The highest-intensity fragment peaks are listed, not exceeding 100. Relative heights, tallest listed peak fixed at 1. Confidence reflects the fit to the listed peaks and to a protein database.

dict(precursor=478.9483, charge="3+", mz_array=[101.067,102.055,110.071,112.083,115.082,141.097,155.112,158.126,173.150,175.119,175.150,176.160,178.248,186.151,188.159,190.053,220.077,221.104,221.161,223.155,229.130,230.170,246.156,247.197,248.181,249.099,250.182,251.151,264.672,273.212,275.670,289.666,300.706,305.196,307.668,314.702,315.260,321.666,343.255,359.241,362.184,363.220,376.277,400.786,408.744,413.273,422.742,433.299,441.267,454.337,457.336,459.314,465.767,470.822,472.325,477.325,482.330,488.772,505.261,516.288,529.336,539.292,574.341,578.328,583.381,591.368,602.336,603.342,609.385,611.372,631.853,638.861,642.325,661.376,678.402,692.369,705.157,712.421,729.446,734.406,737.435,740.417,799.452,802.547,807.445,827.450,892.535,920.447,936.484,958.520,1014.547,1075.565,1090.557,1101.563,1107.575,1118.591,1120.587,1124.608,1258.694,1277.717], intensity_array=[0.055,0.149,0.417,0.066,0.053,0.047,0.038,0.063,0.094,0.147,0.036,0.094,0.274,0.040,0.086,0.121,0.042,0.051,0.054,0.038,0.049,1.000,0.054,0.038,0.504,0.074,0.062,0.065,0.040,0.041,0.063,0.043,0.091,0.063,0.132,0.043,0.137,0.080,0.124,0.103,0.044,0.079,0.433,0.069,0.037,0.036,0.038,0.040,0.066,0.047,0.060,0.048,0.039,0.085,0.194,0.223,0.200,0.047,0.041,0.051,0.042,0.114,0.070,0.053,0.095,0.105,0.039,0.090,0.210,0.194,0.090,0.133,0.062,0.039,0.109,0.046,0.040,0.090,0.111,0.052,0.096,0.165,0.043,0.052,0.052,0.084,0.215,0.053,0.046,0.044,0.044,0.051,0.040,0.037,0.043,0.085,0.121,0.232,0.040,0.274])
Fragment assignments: 376.277 [y1] | 477.325 [y2] | 591.368 [y3] | 678.402 [y4] | 807.445 [y5] | 936.484 [y6] | 343.255 [b1] | 250.182 [b2++] | 314.702 [b3++] | 422.742 [b5++] | 958.520 [b6] | 459.314 [y2-H2O] | 574.341 [y3-NH3] | 661.376 [y4-NH3] | 1075.565 [y7-NH3] | 482.330 [b2-NH3] | 611.372 [b3-NH3] | 740.417 [b4-NH3] | 827.450 [b5-NH3] | 315.260 [a1] | 102.055 [immonium E] | 230.170 [tag ion]
Potential peptides:
1. [+229.1629]-IREESNTK[+229.1629] | 99%
Modifications: a TMT 6/10/11-plex tag on the N-terminus and a TMT 6/10/11-plex tag on K8 | Molecular formula: C55[13C]8H109N15[15N]2O20 | Theoretical neutral mass: 1433.8244 Da | Precursor mass error: -0.9 ppm | Explained intensity: 33% | Backbone bonds with an ion: 7 of 7 | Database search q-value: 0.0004 | From protein: Vigilin (HDLBP, Q00341) | Residues the ladder does not order: none

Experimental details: Source species: Homo sapiens. Recorded for this sample: material: secretome (cell culture supernatant). The proteins had been digested by trypsin. Spectra were acquired on Q Exactive.